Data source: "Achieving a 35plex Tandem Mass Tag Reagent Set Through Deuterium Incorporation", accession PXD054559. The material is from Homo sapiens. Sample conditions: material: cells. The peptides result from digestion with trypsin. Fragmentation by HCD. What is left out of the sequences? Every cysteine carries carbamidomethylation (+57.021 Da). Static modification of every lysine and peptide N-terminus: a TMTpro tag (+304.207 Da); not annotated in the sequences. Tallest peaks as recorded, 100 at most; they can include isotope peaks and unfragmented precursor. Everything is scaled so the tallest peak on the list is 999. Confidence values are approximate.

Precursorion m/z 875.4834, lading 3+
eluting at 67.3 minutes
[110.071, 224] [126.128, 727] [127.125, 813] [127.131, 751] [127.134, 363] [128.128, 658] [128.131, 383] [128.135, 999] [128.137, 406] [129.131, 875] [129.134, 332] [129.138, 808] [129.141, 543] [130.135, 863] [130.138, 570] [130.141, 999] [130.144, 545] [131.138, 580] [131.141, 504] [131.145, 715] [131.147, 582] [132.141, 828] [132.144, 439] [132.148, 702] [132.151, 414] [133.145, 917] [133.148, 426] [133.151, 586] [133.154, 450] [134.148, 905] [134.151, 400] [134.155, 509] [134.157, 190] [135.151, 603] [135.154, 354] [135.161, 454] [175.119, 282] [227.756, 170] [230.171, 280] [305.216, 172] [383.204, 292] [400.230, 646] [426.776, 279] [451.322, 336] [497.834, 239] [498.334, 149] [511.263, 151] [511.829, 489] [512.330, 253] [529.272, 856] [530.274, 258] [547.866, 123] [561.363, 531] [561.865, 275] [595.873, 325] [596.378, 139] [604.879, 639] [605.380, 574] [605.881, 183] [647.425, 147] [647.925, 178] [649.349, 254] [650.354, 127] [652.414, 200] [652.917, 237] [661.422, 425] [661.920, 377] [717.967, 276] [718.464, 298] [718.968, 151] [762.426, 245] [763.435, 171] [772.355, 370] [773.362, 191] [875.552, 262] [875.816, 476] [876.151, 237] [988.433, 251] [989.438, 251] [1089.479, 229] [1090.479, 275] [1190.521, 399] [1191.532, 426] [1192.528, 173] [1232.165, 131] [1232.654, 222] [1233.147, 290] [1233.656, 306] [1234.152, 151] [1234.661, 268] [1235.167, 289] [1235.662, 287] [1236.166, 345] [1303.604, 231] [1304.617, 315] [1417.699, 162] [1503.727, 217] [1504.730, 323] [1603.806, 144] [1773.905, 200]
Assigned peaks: 175.119 = y1, 400.230 = y3, 529.272 = y4, 772.355 = y7, 988.433 = y9, 1089.479 = y10, 1190.521 = y11, 1303.604 = y12, 1503.727 = y14, 426.776 = b2++, 511.829 = b4++, 561.363 = b5++, 604.879 = b6++, 661.422 = b7++, 717.967 = b8++, 383.204 = y3-NH3, 511.263 = y4-H2O, 595.873 = b6-H2O++, 652.414 = b7-H2O++, 305.216 = tag ion, 126.128 = reporter, 127.125 = reporter, 127.131 = reporter, 127.134 = reporter, 128.128 = reporter, 128.131 = reporter, 128.135 = reporter, 128.137 = reporter, 129.131 = reporter, 129.134 = reporter, 129.138 = reporter, 129.141 = reporter, 130.135 = reporter, 130.138 = reporter, 130.141 = reporter, 130.144 = reporter, 131.138 = reporter, 131.141 = reporter, 131.145 = reporter, 131.147 = reporter, 132.141 = reporter, 132.144 = reporter, 132.148 = reporter, 132.151 = reporter, 133.145 = reporter, 133.148 = reporter, 133.151 = reporter, 133.154 = reporter, 134.148 = reporter, 134.151 = reporter, 134.155 = reporter, 134.157 = reporter, 135.151 = reporter, 135.154 = reporter, 135.161 = reporter, 512.330 = b4++ isotope, 530.274 = y4 isotope, 561.865 = b5++ isotope, 596.378 = b6-H2O++ isotope, 605.380 = b6++ isotope, 605.881 = b6++ 2nd isotope, 652.917 = b7-H2O++ isotope, 661.920 = b7++ isotope, 718.464 = b8++ isotope, 718.968 = b8++ 2nd isotope, 773.362 = y7 isotope, 989.438 = y9 isotope, 1090.479 = y10 isotope, 1191.532 = y11 isotope, 1192.528 = y11 2nd isotope, 1304.617 = y12 isotope, 1504.730 = y14 isotope
Best candidate: KDGLVSLLTTSEGADEPQR [confident, 99%]
Molecular formula: C100[13C]14H192N26[15N]4O39
Monoisotopic mass: 2623.4314 Da
Share of listed intensity explained: 84%
Backbone bonds with an ion: 12 of 18
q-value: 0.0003
Taxon: Homo sapiens
Precursor neutral mass: 2623.428 Da
Residues whose order the peaks leave open: K1-D2, G3-L4, S11-E12, G13-D15, P17-Q18